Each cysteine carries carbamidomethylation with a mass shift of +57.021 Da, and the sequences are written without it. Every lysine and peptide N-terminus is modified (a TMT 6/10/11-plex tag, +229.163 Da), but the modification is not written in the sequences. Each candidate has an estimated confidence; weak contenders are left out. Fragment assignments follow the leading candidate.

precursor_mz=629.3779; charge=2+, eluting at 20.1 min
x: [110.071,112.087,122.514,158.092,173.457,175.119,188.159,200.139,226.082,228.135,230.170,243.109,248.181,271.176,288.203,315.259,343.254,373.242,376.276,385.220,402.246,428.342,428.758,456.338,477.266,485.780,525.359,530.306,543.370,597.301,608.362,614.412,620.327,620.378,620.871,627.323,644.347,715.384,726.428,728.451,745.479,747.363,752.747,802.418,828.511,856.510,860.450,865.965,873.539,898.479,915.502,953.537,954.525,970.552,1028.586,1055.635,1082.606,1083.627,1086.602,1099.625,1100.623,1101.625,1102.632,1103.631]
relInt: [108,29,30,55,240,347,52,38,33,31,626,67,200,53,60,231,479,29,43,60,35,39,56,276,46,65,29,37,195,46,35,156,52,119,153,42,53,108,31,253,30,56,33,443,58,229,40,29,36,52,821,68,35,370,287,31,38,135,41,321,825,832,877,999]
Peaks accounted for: Imm-R-NH3 112.087, y1-NH3 158.092, y1 175.119, internal NI-CO 200.139, internal NI 228.135, cleaved tag 230.170, internal NQ 243.109, y2-NH3 271.176, y2 288.203, a1 315.259, b1 343.254, y3-NH3 385.220, y3 402.246, a2 428.342, b2 456.338, b3-H2O 525.359, y4 530.306, b3 543.370, b4 614.412, p-H2O++ 620.378, y5-NH3 627.323, y5 644.347, y6 715.384, b5 728.451, y7 802.418, a6 828.511, b6 856.510, y8-NH3 898.479, y8 915.502, b7 970.552, a8 1055.635, b8 1083.627
Peptide: LLSANQNIR
Match confidence: 99%
Modified residues: only the fixed ones; Formula: C51[13C]4H97N16[15N]O16; Precursor error: +0.7 ppm; Bonds covered: 8 of 8; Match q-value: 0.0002; Neutral mass: 1256.741 Da

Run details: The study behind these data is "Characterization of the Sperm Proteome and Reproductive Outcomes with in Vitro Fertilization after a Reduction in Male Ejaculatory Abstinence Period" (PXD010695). The sample was prepared from Homo sapiens. Conditions of this sample: material: sperm from semen; clinical group: normal. Protease: trypsin. The fragmentation method was HCD, and the measurements were made on Orbitrap Fusion.